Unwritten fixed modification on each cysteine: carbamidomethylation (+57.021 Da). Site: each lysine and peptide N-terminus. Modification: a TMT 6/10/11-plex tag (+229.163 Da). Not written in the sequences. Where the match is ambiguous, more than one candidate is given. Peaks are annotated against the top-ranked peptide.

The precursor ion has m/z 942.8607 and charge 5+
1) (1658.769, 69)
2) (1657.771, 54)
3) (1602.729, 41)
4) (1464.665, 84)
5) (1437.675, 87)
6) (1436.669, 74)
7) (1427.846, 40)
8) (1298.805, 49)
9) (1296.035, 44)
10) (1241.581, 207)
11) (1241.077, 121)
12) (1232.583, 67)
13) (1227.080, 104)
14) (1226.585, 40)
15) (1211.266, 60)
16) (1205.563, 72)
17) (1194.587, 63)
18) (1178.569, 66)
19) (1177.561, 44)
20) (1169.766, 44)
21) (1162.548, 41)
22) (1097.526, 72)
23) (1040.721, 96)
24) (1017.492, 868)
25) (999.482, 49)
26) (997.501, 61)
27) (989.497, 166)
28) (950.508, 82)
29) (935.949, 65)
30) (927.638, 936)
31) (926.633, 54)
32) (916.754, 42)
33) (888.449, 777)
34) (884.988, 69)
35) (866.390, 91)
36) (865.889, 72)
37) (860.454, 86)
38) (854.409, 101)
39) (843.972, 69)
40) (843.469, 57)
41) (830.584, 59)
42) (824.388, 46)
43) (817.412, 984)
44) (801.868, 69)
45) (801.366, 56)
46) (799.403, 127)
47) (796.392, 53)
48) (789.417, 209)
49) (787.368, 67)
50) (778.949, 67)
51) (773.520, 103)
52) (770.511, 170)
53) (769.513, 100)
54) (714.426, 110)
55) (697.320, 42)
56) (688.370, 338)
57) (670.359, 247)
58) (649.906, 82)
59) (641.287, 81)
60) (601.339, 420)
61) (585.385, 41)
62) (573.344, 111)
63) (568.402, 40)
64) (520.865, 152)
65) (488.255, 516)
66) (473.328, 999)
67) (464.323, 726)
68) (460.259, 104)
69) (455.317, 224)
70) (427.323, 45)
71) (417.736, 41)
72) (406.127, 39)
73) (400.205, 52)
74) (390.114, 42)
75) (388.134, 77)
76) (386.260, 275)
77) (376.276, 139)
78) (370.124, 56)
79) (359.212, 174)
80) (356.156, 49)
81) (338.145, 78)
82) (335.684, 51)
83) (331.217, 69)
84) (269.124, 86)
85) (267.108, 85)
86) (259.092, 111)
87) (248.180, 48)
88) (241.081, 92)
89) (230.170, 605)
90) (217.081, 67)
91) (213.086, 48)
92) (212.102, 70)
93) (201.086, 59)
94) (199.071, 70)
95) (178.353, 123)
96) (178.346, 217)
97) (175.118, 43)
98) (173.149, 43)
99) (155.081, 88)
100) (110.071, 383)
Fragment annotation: 110.07 is immonium H; 155.08 is internal-PG; 199.07 is internal-SE-H2O; 201.09 is internal-EA; 212.10 is internal-PGG; 217.08 is internal-SE; 230.17 is whole tag; 241.08 is internal-EE-H2O; 259.09 is internal-EE; 267.11 is internal-HE; 269.12 is internal-PGGG; 331.22 is a1; 338.15 is internal-AHE; 356.16 is internal-PGGGS; 359.21 is b1; 370.12 is internal-EEE-H2O; 376.28 is y1; 388.13 is internal-EEE; 455.32 is y2-H2O; 460.26 is a2; 464.32 is y4^2+; 473.33 is y2; 488.26 is b2; 520.87 is y5^2+; 568.40 is internal-IPK; 573.34 is a3; 585.39 is y6^2+; 601.34 is b3; 649.91 is y7^2+; 670.36 is b4-H2O; 688.37 is b4; 714.43 is y8^2+; 778.95 is y9^2+; 789.42 is a5; 799.40 is b5-H2O; 817.41 is b5; 830.58 is y3; 843.47 is y10^2+; 843.97 is y10^2+ iso1; 860.45 is a6; 888.45 is b6; 927.64 is y4; 935.95 is b17^2+; 989.50 is a7; 1017.49 is b7; 1040.72 is y5; 1097.53 is b20^2+; 1169.77 is y6; 1194.59 is y16^2+; 1205.56 is b22^2+; 1241.08 is b23^2+; 1241.58 is b23^2+ iso1; 1298.81 is y7; 1427.85 is y8; 1657.77 is b15; 1658.77 is b15 iso1
Proposed peptide: EEISEAEPGGGSLGDGRPPEESAHEM[+15.9949]MEEEEEIPKPK 55%; alternatively EEISEAEPGGGSLGDGRPPEESAHEMM[+15.9949]EEEEEIPKPK 45%
The fragments leave the site open.
Protein match: Eukaryotic peptide chain release factor GTP-binding subunit ERF3A (GSPT1, P15170); Species: Homo sapiens; Neutral mass: 4709.267 Da

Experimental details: The study covers Homo sapiens and Mus musculus. Sample details: material: patient-derived xenograft tumor; clinical group: ER-positive breast cancer; fraction: 04. Peptides were generated by digestion with trypsin. Setup: LTQ Orbitrap, HCD.